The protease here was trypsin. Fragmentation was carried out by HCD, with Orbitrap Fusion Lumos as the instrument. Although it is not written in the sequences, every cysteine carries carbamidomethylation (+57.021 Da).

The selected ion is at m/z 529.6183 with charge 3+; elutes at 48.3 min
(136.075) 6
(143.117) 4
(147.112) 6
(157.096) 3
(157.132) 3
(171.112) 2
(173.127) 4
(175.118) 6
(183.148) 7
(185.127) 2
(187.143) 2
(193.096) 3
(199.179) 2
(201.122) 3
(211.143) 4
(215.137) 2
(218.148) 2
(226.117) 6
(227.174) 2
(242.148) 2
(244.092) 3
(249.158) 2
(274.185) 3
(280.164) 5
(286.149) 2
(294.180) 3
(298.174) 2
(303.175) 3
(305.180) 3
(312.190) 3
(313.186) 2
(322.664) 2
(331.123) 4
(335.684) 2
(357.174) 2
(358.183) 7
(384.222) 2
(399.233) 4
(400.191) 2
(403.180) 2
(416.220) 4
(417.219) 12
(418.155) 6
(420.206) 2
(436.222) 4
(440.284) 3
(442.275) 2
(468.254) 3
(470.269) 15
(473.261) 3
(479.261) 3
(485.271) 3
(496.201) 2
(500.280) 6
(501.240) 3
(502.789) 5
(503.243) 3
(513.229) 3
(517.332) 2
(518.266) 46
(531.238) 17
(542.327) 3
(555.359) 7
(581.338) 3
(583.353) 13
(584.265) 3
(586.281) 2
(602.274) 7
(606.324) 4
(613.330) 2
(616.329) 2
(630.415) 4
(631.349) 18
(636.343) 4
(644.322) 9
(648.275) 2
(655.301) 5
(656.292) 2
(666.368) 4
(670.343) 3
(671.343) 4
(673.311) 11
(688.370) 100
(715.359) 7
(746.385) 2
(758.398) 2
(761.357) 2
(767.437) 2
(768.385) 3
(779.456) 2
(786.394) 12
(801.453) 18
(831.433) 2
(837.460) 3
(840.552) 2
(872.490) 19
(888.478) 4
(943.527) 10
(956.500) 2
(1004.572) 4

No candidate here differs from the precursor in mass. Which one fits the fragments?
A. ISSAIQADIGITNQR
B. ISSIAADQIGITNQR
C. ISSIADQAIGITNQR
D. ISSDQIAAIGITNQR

The peptide is ISSDQIAAIGITNQR (D). Tally of matched b and y ions: 10 for A, 10 for B, 12 for C and 16 for D.

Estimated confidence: very strong
Explained peaks: y1 = 175.118; y2 = 303.175; y3 = 417.219; y4 = 518.266; y5 = 631.349; y6 = 688.370; y7 = 801.453; y8 = 872.490; y9 = 943.527; b2 = 201.122; b4 = 403.180; b5 = 531.238; b6 = 644.322; b7 = 715.359; b8 = 786.394; b10 = 956.500; y2-NH3 = 286.149; y3-NH3 = 400.191; y4-NH3 = 501.240; y6-NH3 = 671.343; y6-H2O²⁺ = 335.684; b5-H2O = 513.229; b8-H2O = 768.385; a2 = 173.127; a5 = 503.243; a6 = 616.329; a8 = 758.398; internal-IG-CO = 143.117; internal-IA-CO = 157.132; internal-IG = 171.112; internal-IA = 185.127; internal-IT-CO = 187.143; internal-IT = 215.137; internal-QI = 242.148; internal-DQ = 244.092; internal-QIA = 313.186; internal-SDQ = 331.123; internal-DQI = 357.174; internal-QIAA = 384.222; internal-SSDQ = 418.155